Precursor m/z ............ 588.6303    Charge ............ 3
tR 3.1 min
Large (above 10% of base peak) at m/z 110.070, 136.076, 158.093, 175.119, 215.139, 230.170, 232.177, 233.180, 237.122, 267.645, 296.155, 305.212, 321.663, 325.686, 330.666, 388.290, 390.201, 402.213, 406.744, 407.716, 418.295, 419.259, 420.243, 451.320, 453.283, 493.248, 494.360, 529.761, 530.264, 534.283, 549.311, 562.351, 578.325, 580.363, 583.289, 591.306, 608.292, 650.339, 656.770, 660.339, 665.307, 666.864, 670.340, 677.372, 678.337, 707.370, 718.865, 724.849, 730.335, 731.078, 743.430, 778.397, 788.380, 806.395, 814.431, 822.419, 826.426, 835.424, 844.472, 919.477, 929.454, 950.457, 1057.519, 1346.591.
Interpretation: [+304.2071]-IC[+57.0215]EQDHQNFLR (99%)
Elemental formula: C69[13C]7H119N21[15N]2O23S
Error: -3.1 ppm
Intensity explained: 40%
Protein's organism: Homo sapiens
Measured neutral mass: 1762.869 Da
Order not shown by the fragments: F9-L10
Peak labels: 110.07 = imm. H | 158.09 = y_1-NH3 | 175.12 = y_1 | 305.21 = whole tag | 407.72 = y_6++ | 418.30 = b_1 | 549.31 = y_4 | 578.33 = b_2 | 608.29 = b_7++ | 660.34 = y_5-NH3 | 665.31 = b_8++ | 677.37 = y_5 | 707.37 = b_3 | 730.34 = b_9-NH3++ | 814.43 = y_6 | 835.42 = b_4 | 929.45 = y_7 | 950.46 = b_5 | 1057.52 = y_8 | 1346.59 = y_10

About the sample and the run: Sample species: Homo sapiens. Sample details: run type: fraction series; material: spinal cord tissue; extract: high-pH reversed-phase peptide fraction; fraction: 62. The proteins were cleaved with trypsin. Note that the data were acquired on Orbitrap Astral with HCD fragmentation.